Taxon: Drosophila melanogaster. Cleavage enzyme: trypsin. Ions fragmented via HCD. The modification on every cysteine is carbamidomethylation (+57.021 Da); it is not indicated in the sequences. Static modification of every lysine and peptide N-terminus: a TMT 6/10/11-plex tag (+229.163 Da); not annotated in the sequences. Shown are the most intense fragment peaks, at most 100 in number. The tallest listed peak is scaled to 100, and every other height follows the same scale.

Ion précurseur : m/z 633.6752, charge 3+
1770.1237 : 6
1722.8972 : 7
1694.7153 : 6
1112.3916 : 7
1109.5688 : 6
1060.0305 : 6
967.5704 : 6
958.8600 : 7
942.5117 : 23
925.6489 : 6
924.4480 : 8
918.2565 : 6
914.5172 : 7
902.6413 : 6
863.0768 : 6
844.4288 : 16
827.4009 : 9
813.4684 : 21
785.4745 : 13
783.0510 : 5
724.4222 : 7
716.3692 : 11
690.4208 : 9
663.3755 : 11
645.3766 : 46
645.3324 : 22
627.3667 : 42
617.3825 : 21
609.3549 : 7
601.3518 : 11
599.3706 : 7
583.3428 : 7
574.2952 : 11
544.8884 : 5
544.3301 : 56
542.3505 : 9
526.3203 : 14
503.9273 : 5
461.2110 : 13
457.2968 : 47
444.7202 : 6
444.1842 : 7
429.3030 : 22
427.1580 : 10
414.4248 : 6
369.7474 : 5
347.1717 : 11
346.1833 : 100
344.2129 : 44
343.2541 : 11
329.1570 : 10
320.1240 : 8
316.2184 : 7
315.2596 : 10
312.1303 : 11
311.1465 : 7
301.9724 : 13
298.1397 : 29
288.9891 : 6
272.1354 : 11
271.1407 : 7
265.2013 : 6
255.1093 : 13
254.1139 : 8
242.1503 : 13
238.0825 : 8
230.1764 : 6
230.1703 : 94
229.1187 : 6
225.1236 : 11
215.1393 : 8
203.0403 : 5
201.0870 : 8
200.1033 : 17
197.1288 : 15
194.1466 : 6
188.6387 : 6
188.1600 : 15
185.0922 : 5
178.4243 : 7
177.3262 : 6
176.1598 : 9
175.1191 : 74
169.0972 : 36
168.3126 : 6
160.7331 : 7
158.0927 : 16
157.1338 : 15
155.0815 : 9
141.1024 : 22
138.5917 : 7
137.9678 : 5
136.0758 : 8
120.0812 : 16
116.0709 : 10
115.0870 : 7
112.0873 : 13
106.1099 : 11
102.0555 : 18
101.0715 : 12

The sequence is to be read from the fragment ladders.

Precursor at m/z 633.6752 and 3+, hence neutral mass 1898.004 Da.

y ladder, starting at 19.018 for water plus a proton, read from the C-terminus:
y1 175.1191: +156.1013 = R
y3 346.1833: +171.0642 = a gap that may be G + N (this step gives no order)
y4 461.2110: +115.0277 = D
y5 574.2952: +113.0842 = L/I
y6 645.3324: +71.0372 = A
y7 716.3692: +71.0368 = A
y8 844.4288: +128.0596 = Q
What remains between the final y ion and the whole peptide (MH+)? 1054.58 = an unread stretch

Reading the b ions from the N-terminus, with a proton (1.007) as the start:
b1 344.2129: +343.2056 = N with the terminal +229.16
b2 457.2968: +113.0839 = L/I
b3 544.3301: +87.0333 = S
b4 645.3766: +101.0465 = T
b6 813.4684: +168.0918 = a gap that may be A + P (this step gives no order)
b7 942.5117: +129.0433 = E

b 942.5117 plus y 844.4288 differs from the neutral mass plus two protons by 113.08 = L/I

Partial sequence: NLST(168.0918 Da)ELQAALD(171.0642 Da)R. L stands for leucine or isoleucine, which have the same mass.

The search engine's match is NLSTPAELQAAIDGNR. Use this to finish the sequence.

168.0918: PA, 168.090 by calculation
171.0642: GN, 171.064 by calculation
Whole peptide: calculated 1898.006 Da, measured 1898.004.

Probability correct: 99%
Fragment ions:
101.07  immonium Q
102.06  immonium E
112.09  immonium R-NH3
141.10  internal-PA-CO
158.09  y1-NH3
169.10  internal-PA
175.12  y1
200.10  internal-QA
201.09  internal-AE
229.12  internal-ID
230.17  tag ion
242.15  internal-LQ
271.14  internal-QAA
272.14  y2-NH3
298.14  internal-PAE
316.22  a1
329.16  y3-NH3
344.21  b1
346.18  y3
429.30  a2
444.18  y4-NH3
457.30  b2
461.21  y4
526.32  b3-H2O
544.33  b3
574.30  y5
617.38  a4
627.37  b4-H2O
645.33  y6
645.38  b4
716.37  y7
724.42  b5-H2O
785.47  a6
813.47  b6
827.40  y8-NH3
844.43  y8
914.52  a7
942.51  b7